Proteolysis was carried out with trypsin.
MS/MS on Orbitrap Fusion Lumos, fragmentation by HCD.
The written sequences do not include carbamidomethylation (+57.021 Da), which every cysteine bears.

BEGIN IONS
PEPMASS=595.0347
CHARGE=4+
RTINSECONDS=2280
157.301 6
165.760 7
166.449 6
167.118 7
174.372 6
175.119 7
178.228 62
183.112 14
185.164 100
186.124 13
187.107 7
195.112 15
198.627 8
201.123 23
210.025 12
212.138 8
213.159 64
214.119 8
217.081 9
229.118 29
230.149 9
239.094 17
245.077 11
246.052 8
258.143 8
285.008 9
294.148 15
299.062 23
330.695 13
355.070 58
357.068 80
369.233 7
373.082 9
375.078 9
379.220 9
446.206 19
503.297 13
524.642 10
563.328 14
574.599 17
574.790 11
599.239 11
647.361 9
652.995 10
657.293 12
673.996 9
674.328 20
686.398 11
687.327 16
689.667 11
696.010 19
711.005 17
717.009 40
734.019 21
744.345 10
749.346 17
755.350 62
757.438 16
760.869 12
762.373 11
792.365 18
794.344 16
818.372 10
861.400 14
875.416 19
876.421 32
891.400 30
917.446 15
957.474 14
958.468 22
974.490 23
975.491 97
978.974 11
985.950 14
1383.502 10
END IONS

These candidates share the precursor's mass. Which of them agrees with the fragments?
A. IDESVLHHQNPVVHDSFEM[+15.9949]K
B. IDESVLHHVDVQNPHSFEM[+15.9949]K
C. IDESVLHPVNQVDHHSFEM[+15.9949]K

Option B, IDESVLHHVDVQNPHSFEM[+15.9949]K.

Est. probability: 99%
Labelled peaks:
755.350	y19³⁺
717.009	y18³⁺
891.400	y7
229.118	b2
201.123	a2
958.468	y16-NH3²⁺
674.328	y17³⁺ isotope
446.206	y7²⁺
792.365	y13²⁺
794.344	y6
917.446	y15²⁺
294.148	y2
657.293	y5
744.345	b19³⁺
230.149	y2-CH4SO
673.996	y17³⁺